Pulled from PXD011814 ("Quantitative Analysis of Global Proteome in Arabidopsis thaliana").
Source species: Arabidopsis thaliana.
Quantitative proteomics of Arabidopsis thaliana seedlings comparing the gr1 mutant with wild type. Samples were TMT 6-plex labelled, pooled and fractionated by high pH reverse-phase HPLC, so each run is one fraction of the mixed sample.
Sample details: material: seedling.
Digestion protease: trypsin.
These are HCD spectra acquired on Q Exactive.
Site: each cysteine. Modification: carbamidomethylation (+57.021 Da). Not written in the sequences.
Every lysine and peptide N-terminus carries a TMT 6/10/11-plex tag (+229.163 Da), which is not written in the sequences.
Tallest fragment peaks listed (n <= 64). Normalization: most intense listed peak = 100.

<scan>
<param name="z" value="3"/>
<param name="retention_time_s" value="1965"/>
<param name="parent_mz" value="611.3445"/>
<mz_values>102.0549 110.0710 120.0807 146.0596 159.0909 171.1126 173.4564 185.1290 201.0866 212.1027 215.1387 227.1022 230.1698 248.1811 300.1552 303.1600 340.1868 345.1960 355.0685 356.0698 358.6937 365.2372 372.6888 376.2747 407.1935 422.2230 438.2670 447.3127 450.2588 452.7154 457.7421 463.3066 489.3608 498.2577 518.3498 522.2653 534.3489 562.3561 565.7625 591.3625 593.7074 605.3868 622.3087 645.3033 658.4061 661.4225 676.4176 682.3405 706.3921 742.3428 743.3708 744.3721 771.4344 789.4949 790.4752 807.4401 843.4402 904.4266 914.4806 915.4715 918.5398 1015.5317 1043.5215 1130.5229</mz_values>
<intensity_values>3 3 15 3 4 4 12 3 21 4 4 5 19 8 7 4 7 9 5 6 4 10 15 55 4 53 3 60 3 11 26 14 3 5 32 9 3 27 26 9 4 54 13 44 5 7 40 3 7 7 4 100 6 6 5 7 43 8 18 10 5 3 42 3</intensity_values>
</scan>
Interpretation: N[+0.9840]GAGDVVAELASAAK [very strong]
Precursor error: +1.3 ppm | Explained intensity: 59% | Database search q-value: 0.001 | Order not fixed by the main ion series: G2-D5
Explained peaks:
  744.3721 b6
  447.3127 y2
  376.2747 y1
  605.3868 y4
  645.3033 b5
  843.4402 b7
  1043.5215 b9
  676.4176 y5
  518.3498 y3
  201.0866 internal AE
  230.1698 cleaved tag
  914.4806 b8
  345.1960 b1
  300.1552 internal VAE
  789.4949 y6
  658.4061 y5-H2O
  918.5398 y7
  171.1126 internal VA
  1015.5317 a9
  185.1290 internal LA
  102.0549 immonium E